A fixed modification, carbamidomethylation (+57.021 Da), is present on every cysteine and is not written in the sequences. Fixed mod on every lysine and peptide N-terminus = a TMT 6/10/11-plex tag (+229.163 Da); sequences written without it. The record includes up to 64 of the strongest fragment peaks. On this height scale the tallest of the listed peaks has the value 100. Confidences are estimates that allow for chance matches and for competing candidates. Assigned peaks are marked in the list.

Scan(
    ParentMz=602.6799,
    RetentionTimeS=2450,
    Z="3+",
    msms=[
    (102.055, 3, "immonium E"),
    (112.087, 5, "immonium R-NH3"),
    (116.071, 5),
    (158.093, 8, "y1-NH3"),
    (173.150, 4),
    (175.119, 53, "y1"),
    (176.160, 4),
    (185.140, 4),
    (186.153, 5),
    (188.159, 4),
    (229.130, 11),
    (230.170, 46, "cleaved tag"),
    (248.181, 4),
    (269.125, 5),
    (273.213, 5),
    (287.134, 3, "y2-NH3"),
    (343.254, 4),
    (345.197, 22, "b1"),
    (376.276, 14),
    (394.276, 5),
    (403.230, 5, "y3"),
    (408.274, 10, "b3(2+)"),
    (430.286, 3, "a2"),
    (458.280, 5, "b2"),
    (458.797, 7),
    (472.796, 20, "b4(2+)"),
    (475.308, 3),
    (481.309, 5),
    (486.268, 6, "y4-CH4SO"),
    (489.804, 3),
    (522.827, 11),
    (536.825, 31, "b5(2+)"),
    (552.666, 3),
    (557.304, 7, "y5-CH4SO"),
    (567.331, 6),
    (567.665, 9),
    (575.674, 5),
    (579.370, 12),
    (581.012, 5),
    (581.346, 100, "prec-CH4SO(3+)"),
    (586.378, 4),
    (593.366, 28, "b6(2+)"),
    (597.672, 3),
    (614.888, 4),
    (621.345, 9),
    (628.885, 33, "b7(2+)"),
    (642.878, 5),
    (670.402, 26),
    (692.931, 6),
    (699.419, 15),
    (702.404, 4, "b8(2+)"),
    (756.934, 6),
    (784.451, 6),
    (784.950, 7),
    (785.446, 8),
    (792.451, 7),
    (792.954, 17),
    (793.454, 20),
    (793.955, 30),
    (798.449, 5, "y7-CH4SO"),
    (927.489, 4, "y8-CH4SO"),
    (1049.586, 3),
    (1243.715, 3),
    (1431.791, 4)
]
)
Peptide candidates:
#1 DLKEQLAM[Oxidation]VER: 99%
Molecular formula: C72[13C]8H138N18[15N]2O24S
Calculated mass: 1805.0123 Da
Mass error: +3.1 ppm
Matched intensity: 55%
Bonds covered: 9 of 10
Specificity: one end was not made by the enzyme

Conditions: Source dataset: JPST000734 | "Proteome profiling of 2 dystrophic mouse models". Source species: Mus musculus. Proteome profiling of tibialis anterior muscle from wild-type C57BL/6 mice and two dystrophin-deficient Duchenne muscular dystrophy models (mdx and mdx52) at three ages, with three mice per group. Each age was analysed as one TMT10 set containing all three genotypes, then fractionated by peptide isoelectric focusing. Sample details: strain: C57BL/6 background; material: tibialis anterior muscle; health: mixed: healthy and Duchenne muscular dystrophy models; time: 16 weeks of age; multiplexed genotypes: wild type, mdx, mdx52 (3 mice each); fraction: IEF fraction 60. Digestion was done with trypsin. Run on Q Exactive, fragmented with HCD.